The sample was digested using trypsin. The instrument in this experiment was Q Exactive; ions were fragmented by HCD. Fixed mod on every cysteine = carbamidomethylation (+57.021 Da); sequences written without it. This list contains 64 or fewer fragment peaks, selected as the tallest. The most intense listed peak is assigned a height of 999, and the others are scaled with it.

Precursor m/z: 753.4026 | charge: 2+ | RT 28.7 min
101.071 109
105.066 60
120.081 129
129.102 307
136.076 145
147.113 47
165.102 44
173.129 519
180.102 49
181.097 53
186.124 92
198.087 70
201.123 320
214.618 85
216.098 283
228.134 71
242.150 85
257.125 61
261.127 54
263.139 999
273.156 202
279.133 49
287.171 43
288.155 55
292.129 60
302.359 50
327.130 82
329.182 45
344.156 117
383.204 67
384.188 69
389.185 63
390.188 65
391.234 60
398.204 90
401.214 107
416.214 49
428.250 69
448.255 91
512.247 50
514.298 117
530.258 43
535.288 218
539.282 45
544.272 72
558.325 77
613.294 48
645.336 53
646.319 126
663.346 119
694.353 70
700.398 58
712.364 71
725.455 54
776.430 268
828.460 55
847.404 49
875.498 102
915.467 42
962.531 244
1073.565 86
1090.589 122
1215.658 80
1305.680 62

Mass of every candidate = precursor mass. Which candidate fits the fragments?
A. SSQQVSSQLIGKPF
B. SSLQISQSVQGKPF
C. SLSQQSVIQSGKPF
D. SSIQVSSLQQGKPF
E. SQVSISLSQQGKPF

Select C (SLSQQSVIQSGKPF). The number of matched b and y ions is 4 for A, 6 for B, 14 for C, 6 for D and 4 for E.

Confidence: confident
Matched peaks: 101.07: Imm-Q | 120.08: Imm-F | 173.13: a2 | 186.12: internal GK | 198.09: internal SQ-H2O | 201.12: b2 | 216.10: internal SQ | 242.15: internal IQ | 257.13: internal QQ | 263.14: y2 | 273.16: internal SGK | 288.16: b3 | 329.18: internal LSQ | 344.16: internal SQQ | 391.23: y3 | 398.20: b4-H2O | 401.21: internal QSGK | 416.21: b4 | 428.25: internal QSVI | 448.26: y4 | 535.29: y5 | 544.27: b5 | 613.29: b6-H2O | 645.34: y6-H2O | 646.32: y6-NH3 | 663.35: y6 | 712.36: b7-H2O | 776.43: y7 | 875.50: y8 | 962.53: y9 | 1073.57: y10-NH3 | 1090.59: y10 | 1305.68: y12